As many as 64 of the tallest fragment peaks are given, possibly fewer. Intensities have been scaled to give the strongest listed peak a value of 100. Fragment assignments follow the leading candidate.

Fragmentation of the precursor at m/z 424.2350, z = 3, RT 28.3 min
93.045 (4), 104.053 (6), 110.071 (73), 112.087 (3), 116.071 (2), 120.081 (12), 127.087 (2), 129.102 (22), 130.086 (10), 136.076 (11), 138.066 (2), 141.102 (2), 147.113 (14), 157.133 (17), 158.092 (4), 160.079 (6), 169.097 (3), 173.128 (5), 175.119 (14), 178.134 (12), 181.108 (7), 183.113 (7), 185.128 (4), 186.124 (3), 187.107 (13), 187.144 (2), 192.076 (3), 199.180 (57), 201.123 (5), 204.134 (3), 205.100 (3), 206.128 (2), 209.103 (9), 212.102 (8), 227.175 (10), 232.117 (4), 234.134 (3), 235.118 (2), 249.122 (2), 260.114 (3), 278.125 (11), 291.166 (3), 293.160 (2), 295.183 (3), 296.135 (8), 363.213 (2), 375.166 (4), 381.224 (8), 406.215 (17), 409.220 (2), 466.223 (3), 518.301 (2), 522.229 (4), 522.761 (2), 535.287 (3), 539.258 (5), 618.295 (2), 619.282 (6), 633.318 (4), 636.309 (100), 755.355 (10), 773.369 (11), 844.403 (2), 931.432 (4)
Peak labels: 110.071 -> immonium H, 112.087 -> immonium R-NH3, 136.076 -> immonium Y, 158.092 -> y1-NH3, 173.128 -> int. IS-CO, 175.119 -> y1, 181.108 -> int. AH-CO, 183.113 -> int. IS-H2O, 199.180 -> a2, 201.123 -> int. IS, 209.103 -> int. AH, 212.102 -> int. PN, 227.175 -> b2, 235.118 -> int. HP, 278.125 -> int. SAH-H2O, 296.135 -> int. SAH, 375.166 -> int. PNY, 409.220 -> int. ISAH, 466.223 -> y8^2+, 522.229 -> y4-NH3, 522.761 -> y9^2+, 539.258 -> y4, 618.295 -> y5-H2O, 619.282 -> y5-NH3, 636.309 -> y5, 755.355 -> y6-H2O, 773.369 -> y6, 844.403 -> y7, 931.432 -> y8
Candidate: LLISAHPNYSR
How sure: 0.99
Modified residues: none
Elemental formula: C57H91N17O16
Mass error: +0.2 ppm
Taxon: Priestia megaterium
Residues whose order the peaks leave open: N8-S10

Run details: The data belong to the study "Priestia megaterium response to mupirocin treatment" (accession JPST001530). Species sampled: Priestia megaterium NBRC 15308 = ATCC 14581. Conditions of this sample: strain: NBRC 15308 (ATCC 14581). Protease used: trypsin. Analysis was carried out on Q Exactive.